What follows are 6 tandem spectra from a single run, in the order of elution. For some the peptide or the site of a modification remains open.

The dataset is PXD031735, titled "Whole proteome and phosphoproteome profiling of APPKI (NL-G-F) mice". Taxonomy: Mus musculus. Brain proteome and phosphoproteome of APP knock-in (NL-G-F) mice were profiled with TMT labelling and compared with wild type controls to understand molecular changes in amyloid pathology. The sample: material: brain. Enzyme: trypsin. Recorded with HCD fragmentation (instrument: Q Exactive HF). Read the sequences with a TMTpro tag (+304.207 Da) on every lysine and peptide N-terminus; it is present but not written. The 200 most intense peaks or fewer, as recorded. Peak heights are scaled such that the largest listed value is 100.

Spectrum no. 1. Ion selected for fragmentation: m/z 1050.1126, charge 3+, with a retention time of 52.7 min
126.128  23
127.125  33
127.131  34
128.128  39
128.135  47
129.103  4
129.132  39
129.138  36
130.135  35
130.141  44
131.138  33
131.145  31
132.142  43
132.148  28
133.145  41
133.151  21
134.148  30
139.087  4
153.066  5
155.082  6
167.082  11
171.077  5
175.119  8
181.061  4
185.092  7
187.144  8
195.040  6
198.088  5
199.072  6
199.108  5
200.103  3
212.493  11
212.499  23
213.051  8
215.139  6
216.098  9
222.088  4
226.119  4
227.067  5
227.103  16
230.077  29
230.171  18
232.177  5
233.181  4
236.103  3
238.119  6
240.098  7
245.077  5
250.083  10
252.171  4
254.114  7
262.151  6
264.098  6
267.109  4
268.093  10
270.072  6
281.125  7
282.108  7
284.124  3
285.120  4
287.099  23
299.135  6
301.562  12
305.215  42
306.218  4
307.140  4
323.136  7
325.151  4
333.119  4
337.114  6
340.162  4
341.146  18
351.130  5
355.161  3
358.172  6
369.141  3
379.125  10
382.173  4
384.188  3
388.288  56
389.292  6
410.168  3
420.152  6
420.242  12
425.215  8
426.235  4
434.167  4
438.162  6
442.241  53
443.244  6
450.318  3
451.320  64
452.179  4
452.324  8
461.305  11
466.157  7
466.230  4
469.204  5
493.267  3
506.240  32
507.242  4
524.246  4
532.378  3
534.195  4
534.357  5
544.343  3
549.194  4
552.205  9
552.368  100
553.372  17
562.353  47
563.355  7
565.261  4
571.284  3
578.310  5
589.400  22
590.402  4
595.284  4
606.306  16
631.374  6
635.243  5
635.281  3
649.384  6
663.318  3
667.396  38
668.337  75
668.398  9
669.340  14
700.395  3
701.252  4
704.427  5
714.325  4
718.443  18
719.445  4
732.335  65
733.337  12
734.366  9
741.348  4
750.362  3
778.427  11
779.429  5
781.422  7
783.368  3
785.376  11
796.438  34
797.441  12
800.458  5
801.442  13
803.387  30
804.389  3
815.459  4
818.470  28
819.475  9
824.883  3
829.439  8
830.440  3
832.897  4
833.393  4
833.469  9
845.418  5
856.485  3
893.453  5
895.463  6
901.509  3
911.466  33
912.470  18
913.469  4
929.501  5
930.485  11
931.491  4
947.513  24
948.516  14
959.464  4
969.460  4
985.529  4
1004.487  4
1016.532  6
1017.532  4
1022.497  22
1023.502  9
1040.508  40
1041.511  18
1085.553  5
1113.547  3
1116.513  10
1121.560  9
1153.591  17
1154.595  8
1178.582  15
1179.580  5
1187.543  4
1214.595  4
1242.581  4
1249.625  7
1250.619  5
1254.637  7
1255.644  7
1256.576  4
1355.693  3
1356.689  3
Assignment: DGEQS(+79.97)PSEAS(+79.97)PSAQAGPENIPEPM(+15.99)SR
How sure: more likely than not
Alternative assignments: DGEQS(+79.97)PSEASPS(+79.97)AQAGPENIPEPM(+15.99)SR - less likely
The fragments leave the site open.
Annotated peaks (best match): 175.119 (y1), 262.151 (y2), 506.240 (y4), 635.281 (y5), 732.335 (y6), 845.418 (y7), 959.464 (y8), 1242.581 (y11), 420.242 (b1), 606.306 (b3), 734.366 (b4), 442.241 (y4-64), 571.284 (y5-64), 668.337 (y6-64), 714.325 (y6-18), 781.422 (y7-64), 895.463 (y8-64), 1121.560 (y10-64), 1178.582 (y11-64), 1249.625 (y12-64), 803.387 (b5-98), 1116.513 (b8-98), 1187.543 (b9-98), 578.310 (a3), 305.215 (cleaved tag), 126.128 (tag reporter), 127.125 (tag reporter), 127.131 (tag reporter), 128.128 (tag reporter), 128.135 (tag reporter), 129.132 (tag reporter), 129.138 (tag reporter), 130.135 (tag reporter), 130.141 (tag reporter), 131.138 (tag reporter), 131.145 (tag reporter), 132.142 (tag reporter), 132.148 (tag reporter), 133.145 (tag reporter), 133.151 (tag reporter), 134.148 (tag reporter), 306.218 (cleaved tag 13C), 443.244 (y4-64 13C), 507.242 (y4 13C), 669.340 (y6-64 13C), 733.337 (y6 13C), 804.389 (b5-98 13C), 1179.580 (y11-64 13C), 1250.619 (y12-64 13C)

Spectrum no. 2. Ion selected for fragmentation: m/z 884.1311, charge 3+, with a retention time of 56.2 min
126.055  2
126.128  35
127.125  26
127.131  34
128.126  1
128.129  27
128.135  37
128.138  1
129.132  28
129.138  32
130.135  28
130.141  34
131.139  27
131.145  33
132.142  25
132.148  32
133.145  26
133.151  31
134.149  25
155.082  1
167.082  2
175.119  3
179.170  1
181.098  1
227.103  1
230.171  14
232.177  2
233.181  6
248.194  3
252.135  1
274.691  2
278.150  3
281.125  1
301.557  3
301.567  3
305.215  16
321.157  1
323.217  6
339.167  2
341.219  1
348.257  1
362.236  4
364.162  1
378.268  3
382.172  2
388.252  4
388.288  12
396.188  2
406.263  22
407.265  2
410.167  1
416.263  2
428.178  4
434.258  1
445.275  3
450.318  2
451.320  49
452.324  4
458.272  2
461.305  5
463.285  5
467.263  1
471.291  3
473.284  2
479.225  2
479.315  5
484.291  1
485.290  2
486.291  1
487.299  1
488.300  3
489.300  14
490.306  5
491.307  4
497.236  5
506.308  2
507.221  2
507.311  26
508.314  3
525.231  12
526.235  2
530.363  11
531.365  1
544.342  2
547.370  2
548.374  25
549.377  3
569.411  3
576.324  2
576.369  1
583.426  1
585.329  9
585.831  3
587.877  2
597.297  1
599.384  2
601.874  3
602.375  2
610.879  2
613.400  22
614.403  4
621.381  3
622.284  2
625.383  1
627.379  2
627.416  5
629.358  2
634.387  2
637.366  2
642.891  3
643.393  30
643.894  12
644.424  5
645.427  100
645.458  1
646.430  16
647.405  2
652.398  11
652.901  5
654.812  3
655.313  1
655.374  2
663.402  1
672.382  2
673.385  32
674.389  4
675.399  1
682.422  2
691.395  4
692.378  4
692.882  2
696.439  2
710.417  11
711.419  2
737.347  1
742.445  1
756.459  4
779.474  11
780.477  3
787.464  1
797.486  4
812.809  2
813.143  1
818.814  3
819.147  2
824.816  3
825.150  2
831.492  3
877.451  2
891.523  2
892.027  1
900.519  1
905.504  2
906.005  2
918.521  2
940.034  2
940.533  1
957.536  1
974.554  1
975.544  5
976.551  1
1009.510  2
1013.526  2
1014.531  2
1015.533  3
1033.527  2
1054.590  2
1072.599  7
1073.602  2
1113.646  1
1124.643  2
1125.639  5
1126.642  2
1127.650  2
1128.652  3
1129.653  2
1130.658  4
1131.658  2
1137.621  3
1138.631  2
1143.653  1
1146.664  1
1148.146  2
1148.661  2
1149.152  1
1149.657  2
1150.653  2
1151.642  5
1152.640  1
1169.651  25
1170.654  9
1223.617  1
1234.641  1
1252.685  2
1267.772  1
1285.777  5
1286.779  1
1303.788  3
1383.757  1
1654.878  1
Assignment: TTPS(+79.97)PKT(+79.97)PPGSGEPPK
How sure: almost certain
PTMs: phosphorylation on S4 and phosphorylation on T7 | Calculated mass: 2649.3638 Da | Residues the ladder does not order: P3-T7, G12-E13
Annotated peaks: 451.320 (y1), 548.374 (y2), 274.691 (y2^2), 645.427 (y3), 323.217 (y3^2), 831.492 (y5), 918.521 (y6), 975.544 (y7), 1072.599 (y8), 1169.651 (y9), 585.329 (y9^2), 406.263 (b1), 507.311 (b2), 530.363 (y2-18), 627.416 (y3-18), 756.459 (y4-18), 900.519 (y6-18), 957.536 (y7-18), 1054.590 (y8-18), 1151.642 (y9-18), 576.324 (y9-18^2), 1252.685 (y10-98), 891.523 (y12-98^2), 489.300 (b2-18), 673.385 (b4-98), 601.874 (b6-98^2), 1383.757 (b7-98), 692.378 (b7-98^2), 378.268 (a1), 479.315 (a2), 576.369 (a3), 155.082 (internal PG), 227.103 (internal EP), 252.135 (internal PPG), 339.167 (internal PPGS), 396.188 (internal PPGSG), 428.178 (internal PGSGE), 525.231 (internal PPGSGE), 305.215 (cleaved tag), 126.128 (tag reporter), 127.125 (tag reporter), 127.131 (tag reporter), 128.126 (tag reporter), 128.129 (tag reporter), 128.135 (tag reporter), 128.138 (tag reporter), 129.132 (tag reporter), 129.138 (tag reporter), 130.135 (tag reporter), 130.141 (tag reporter), 131.139 (tag reporter), 131.145 (tag reporter), 132.142 (tag reporter), 132.148 (tag reporter), 133.145 (tag reporter), 133.151 (tag reporter), 134.149 (tag reporter), 407.265 (b1 13C), 452.324 (y1 13C), 490.306 (b2-18 13C), 508.314 (b2 13C), 526.235 (internal PPGSGE 13C), 531.365 (y2-18 13C), 549.377 (y2 13C), 585.831 (y9^2 13C), 602.375 (b6-98^2 13C), 646.430 (y3 13C), 674.389 (b4-98 13C), 692.882 (b7-98^2 13C), 892.027 (y12-98^2 13C), 976.551 (y7 13C), 1073.602 (y8 13C), 1152.640 (y9-18 13C), 1170.654 (y9 13C)

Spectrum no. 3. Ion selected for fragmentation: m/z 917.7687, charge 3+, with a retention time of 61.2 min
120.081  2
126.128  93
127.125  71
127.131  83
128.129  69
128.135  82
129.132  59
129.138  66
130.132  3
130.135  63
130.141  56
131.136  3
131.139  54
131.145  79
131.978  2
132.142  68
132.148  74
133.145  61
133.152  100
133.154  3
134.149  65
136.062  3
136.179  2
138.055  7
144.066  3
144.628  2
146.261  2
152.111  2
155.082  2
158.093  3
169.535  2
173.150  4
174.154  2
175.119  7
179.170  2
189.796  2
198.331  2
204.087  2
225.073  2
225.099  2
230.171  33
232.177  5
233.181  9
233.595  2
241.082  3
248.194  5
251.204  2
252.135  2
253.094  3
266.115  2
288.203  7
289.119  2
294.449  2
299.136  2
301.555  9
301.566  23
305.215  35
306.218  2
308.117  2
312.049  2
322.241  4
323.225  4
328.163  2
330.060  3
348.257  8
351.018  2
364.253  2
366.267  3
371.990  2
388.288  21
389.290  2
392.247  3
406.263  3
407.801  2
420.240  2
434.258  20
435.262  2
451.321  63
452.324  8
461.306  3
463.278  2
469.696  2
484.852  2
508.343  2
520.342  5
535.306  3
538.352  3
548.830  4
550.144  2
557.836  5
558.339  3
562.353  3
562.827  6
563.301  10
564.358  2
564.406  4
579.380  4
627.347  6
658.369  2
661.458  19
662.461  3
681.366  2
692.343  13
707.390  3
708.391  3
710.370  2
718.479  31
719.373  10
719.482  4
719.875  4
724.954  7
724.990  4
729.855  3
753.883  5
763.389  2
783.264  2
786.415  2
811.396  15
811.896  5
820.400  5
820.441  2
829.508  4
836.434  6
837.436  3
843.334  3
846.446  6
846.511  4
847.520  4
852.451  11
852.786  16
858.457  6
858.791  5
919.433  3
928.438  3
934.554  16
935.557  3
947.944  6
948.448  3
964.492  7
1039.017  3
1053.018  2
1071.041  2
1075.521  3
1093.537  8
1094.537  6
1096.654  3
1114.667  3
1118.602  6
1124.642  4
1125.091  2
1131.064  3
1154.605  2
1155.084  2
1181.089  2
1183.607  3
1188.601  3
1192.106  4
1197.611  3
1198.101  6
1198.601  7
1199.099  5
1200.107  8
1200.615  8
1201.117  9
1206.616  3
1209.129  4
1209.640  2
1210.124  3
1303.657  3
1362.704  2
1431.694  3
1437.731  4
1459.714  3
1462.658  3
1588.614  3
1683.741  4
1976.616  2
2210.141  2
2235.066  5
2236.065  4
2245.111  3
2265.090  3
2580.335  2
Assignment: EEEKES(+79.97)DS(+79.97)DSEGPIK
How sure: highly likely
Alternative assignments: EEEKES(+79.97)DSDS(+79.97)EGPIK - less likely
The fragments leave the site open.
PTMs: phosphorylation on S6 and phosphorylation on S8 | Calculated mass: 2750.2758 Da | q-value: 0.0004 | Residues the ladder does not order: S6-D9, S10-E11
Annotated peaks (best match): 451.321 (y1), 564.406 (y2), 661.458 (y3), 718.479 (y4), 934.554 (y6), 434.258 (b1), 563.301 (b2), 692.343 (b3), 1124.642 (b4), 562.827 (b4^2), 627.347 (b5^2), 829.508 (y5-18), 1118.602 (y8-98), 1437.731 (b7-98), 719.373 (b7-98^2), 406.263 (a1), 535.306 (a2), 1096.654 (a4), 820.441 (internal EEKE), 305.215 (cleaved tag), 126.128 (tag reporter), 127.125 (tag reporter), 127.131 (tag reporter), 128.129 (tag reporter), 128.135 (tag reporter), 129.132 (tag reporter), 129.138 (tag reporter), 130.132 (tag reporter), 130.135 (tag reporter), 130.141 (tag reporter), 131.136 (tag reporter), 131.139 (tag reporter), 131.145 (tag reporter), 132.142 (tag reporter), 132.148 (tag reporter), 133.145 (tag reporter), 133.152 (tag reporter), 133.154 (tag reporter), 134.149 (tag reporter), 306.218 (cleaved tag 13C), 435.262 (b1 13C), 452.324 (y1 13C), 662.461 (y3 13C), 719.482 (y4 13C), 719.875 (b7-98^2 13C), 935.557 (y6 13C)

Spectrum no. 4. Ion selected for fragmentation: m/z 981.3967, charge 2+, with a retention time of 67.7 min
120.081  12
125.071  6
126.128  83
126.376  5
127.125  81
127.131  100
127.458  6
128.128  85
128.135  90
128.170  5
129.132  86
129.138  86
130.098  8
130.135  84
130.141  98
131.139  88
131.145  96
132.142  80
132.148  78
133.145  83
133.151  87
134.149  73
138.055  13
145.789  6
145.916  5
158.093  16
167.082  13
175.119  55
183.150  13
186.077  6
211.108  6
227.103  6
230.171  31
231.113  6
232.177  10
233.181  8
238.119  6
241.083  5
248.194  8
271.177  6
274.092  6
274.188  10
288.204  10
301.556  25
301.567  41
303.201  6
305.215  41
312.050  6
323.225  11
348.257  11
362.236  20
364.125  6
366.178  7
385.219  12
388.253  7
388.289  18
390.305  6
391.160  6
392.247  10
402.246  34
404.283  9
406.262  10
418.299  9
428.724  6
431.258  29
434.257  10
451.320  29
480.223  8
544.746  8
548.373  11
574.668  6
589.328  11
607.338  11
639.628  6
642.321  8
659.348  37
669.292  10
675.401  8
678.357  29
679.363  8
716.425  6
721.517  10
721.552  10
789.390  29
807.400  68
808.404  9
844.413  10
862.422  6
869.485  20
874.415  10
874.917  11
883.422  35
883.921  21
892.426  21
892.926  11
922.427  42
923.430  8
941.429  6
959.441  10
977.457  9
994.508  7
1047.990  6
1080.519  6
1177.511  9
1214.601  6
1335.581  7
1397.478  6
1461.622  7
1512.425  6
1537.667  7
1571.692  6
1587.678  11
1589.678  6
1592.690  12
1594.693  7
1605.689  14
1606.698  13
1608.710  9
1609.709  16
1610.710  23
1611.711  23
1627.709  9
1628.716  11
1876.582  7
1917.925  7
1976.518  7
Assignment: GS(+79.97)GTAS(+79.97)DDEFENLR
How sure: highly likely
PTMs: phosphorylation on S2 and phosphorylation on S6 | Calculated mass: 1960.7777 Da | Residues the ladder does not order: S2-D7, F10-E11
Annotated peaks: 175.119 (y1), 288.204 (y2), 402.246 (y3), 678.357 (y5), 807.400 (y6), 922.427 (y7), 362.236 (b1), 158.093 (y1-17), 271.177 (y2-17), 385.219 (y3-17), 789.390 (y6-18), 1177.511 (y10-98), 1335.581 (y12-98), 431.258 (b2-98), 589.328 (b4-98), 669.292 (b4-18), 391.160 (internal FEN), 120.081 (imm(F)), 305.215 (cleaved tag), 126.128 (tag reporter), 127.125 (tag reporter), 127.131 (tag reporter), 128.128 (tag reporter), 128.135 (tag reporter), 129.132 (tag reporter), 129.138 (tag reporter), 130.135 (tag reporter), 130.141 (tag reporter), 131.139 (tag reporter), 131.145 (tag reporter), 132.142 (tag reporter), 132.148 (tag reporter), 133.145 (tag reporter), 133.151 (tag reporter), 134.149 (tag reporter), 679.363 (y5 13C), 808.404 (y6 13C), 923.430 (y7 13C)

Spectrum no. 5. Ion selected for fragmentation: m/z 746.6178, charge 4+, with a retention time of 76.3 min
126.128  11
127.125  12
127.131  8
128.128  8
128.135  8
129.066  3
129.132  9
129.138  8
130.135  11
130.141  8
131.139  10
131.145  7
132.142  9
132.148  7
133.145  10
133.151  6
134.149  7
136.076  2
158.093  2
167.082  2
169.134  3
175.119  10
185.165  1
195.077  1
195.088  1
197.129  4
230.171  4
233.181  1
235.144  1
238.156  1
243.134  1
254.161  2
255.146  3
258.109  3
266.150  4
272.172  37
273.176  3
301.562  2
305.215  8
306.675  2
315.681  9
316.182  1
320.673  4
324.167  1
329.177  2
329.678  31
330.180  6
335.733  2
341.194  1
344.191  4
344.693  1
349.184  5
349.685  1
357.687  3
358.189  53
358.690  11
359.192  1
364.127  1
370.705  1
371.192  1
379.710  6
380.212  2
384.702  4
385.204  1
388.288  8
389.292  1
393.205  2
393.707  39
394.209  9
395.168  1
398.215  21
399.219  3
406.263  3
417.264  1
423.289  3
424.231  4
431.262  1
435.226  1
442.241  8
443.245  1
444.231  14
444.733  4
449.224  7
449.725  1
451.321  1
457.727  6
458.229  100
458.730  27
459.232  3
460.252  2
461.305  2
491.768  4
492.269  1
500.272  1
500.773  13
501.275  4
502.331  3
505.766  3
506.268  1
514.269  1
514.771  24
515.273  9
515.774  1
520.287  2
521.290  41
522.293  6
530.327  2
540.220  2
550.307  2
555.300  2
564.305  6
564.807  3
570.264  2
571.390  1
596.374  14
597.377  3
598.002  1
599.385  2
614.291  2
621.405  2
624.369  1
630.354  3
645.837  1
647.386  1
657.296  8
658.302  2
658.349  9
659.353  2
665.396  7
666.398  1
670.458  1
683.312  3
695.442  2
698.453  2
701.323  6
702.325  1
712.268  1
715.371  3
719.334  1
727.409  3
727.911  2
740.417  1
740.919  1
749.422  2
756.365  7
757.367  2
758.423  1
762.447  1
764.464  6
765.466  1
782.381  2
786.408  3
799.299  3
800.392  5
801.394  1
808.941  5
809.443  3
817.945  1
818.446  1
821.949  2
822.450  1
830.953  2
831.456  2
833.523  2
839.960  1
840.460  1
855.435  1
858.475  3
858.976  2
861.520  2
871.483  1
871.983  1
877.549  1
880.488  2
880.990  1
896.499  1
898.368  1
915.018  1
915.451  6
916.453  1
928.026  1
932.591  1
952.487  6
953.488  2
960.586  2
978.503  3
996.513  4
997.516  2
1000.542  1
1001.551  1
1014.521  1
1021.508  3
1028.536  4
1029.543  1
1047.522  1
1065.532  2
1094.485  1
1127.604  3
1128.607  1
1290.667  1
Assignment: TDHGAEIVYKS(+79.97)PVVSGDTS(+79.97)PR
How sure: highly likely
PTMs: phosphorylation on S11 and phosphorylation on S19 | Calculated mass: 2982.4386 Da | Residues the ladder does not order: K10-S11, P12-V13, G16-D17, T18-S19
Annotated peaks: 175.119 (y1), 272.172 (y2), 540.220 (y4), 712.268 (y6), 799.299 (y7), 898.368 (y8), 1094.485 (y10), 406.263 (b1), 521.290 (b2), 658.349 (b3), 329.678 (b3^2), 715.371 (b4), 358.189 (b4^2), 786.408 (b5), 393.707 (b5^2), 915.451 (b6), 458.229 (b6^2), 1028.536 (b7), 514.771 (b7^2), 1127.604 (b8), 564.305 (b8^2), 1290.667 (b9), 645.837 (b9^2), 158.093 (y1-17), 254.161 (y2-18), 255.146 (y2-17), 341.194 (y3-98), 442.241 (y4-98), 614.291 (y6-98), 701.323 (y7-98), 800.392 (y8-98), 996.513 (y10-98), 320.673 (b3-18^2), 349.184 (b4-18^2), 384.702 (b5-18^2), 449.224 (b6-18^2), 505.766 (b7-18^2), 555.300 (b8-18^2), 896.499 (b11-98^2), 630.354 (a3), 1000.542 (a7), 129.066 (internal GA), 169.134 (internal PV-28), 195.088 (internal HG), 197.129 (internal PV), 243.134 (internal EI), 258.109 (internal GAE), 364.127 (internal S(+79.97)PV), 371.192 (internal GAEI), 395.168 (internal HGAE), 596.374 (internal YK), 695.442 (internal VYK), 136.076 (imm(Y)), 305.215 (cleaved tag), 126.128 (tag reporter), 127.125 (tag reporter), 127.131 (tag reporter), 128.128 (tag reporter), 128.135 (tag reporter), 129.132 (tag reporter), 129.138 (tag reporter), 130.135 (tag reporter), 130.141 (tag reporter), 131.139 (tag reporter), 131.145 (tag reporter), 132.142 (tag reporter), 132.148 (tag reporter), 133.145 (tag reporter), 133.151 (tag reporter), 134.149 (tag reporter), 273.176 (y2 13C), 330.180 (b3^2 13C), 349.685 (b4-18^2 13C), 358.690 (b4^2 13C), 359.192 (b4^2 13C2), 385.204 (b5-18^2 13C), 394.209 (b5^2 13C), 443.245 (y4-98 13C), 449.725 (b6-18^2 13C), 458.730 (b6^2 13C), 459.232 (b6^2 13C2), 506.268 (b7-18^2 13C), 515.273 (b7^2 13C), 515.774 (b7^2 13C2), 522.293 (b2 13C), 564.807 (b8^2 13C), 597.377 (internal YK 13C), 659.353 (b3 13C), 702.325 (y7-98 13C), 801.394 (y8-98 13C), 916.453 (b6 13C), 997.516 (y10-98 13C), 1001.551 (a7 13C), 1029.543 (b7 13C), 1128.607 (b8 13C)

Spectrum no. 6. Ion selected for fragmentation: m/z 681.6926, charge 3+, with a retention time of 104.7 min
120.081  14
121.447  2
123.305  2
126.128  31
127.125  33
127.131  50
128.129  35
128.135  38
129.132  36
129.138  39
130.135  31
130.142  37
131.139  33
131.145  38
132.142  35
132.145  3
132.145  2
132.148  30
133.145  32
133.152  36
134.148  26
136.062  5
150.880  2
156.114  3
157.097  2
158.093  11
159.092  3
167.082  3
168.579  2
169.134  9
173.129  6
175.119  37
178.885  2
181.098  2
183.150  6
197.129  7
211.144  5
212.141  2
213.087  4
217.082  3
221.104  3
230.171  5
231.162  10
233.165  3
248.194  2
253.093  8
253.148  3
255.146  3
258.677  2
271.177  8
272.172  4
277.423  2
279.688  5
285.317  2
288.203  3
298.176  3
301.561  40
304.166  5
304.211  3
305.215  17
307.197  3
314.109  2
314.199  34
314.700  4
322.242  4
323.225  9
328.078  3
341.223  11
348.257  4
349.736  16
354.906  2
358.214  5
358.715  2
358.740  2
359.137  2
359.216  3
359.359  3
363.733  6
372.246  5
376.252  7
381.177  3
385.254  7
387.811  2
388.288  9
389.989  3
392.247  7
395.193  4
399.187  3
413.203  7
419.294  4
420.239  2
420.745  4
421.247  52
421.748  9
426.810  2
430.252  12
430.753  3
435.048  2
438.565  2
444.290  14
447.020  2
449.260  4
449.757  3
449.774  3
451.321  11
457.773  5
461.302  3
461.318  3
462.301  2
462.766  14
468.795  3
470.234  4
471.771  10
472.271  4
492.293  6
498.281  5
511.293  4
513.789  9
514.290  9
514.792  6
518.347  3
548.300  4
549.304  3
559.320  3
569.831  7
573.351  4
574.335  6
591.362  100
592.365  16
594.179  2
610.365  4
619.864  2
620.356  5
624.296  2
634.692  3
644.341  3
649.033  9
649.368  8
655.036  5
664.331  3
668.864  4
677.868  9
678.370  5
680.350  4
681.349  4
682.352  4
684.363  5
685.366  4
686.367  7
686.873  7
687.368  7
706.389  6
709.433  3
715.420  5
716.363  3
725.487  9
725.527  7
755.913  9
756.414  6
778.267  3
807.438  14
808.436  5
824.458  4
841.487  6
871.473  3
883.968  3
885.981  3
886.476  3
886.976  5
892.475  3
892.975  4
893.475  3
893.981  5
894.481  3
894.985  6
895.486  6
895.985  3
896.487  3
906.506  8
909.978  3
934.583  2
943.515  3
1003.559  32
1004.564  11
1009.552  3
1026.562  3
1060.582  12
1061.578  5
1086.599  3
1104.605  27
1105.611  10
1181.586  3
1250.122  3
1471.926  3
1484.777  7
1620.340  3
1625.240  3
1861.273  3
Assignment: RPS(+79.97)VDTPVTDVGFLR
How sure: almost certain
PTMs: phosphorylation on S3 | Calculated mass: 2042.0522 Da | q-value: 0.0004 | Residues the ladder does not order: S3-D5, G12-F13
Annotated peaks: 175.119 (y1), 288.203 (y2), 492.293 (y4), 591.362 (y5), 706.389 (y6), 807.438 (y7), 906.506 (y8), 1003.559 (y9), 1104.605 (y10), 461.318 (b1), 231.162 (b1^2), 279.688 (b2^2), 470.234 (b5^2), 158.093 (y1-17), 271.177 (y2-17), 574.335 (y5-17), 1086.599 (y10-18), 1484.777 (y14-98), 314.199 (b3-98^2), 363.733 (b4-98^2), 841.487 (b5-98), 421.247 (b5-98^2), 471.771 (b6-98^2), 569.831 (b8-98^2), 620.356 (b9-98^2), 677.868 (b10-98^2), 755.913 (b12-98^2), 649.033 (p-98^3), 157.097 (internal VG), 169.134 (internal PV-28), 197.129 (internal PV), 217.082 (internal DT), 298.176 (internal TPV), 304.166 (internal VGF), 413.203 (internal VDTP), 120.081 (imm(F)), 305.215 (cleaved tag), 126.128 (tag reporter), 127.125 (tag reporter), 127.131 (tag reporter), 128.129 (tag reporter), 128.135 (tag reporter), 129.132 (tag reporter), 129.138 (tag reporter), 130.135 (tag reporter), 130.142 (tag reporter), 131.139 (tag reporter), 131.145 (tag reporter), 132.142 (tag reporter), 132.145 (tag reporter), 132.145 (tag reporter), 132.148 (tag reporter), 133.145 (tag reporter), 133.152 (tag reporter), 134.148 (tag reporter), 314.700 (b3-98^2 13C), 421.748 (b5-98^2 13C), 472.271 (b6-98^2 13C), 592.365 (y5 13C), 649.368 (p-98^3 13C), 678.370 (b10-98^2 13C), 756.414 (b12-98^2 13C), 808.436 (y7 13C), 1004.564 (y9 13C), 1105.611 (y10 13C)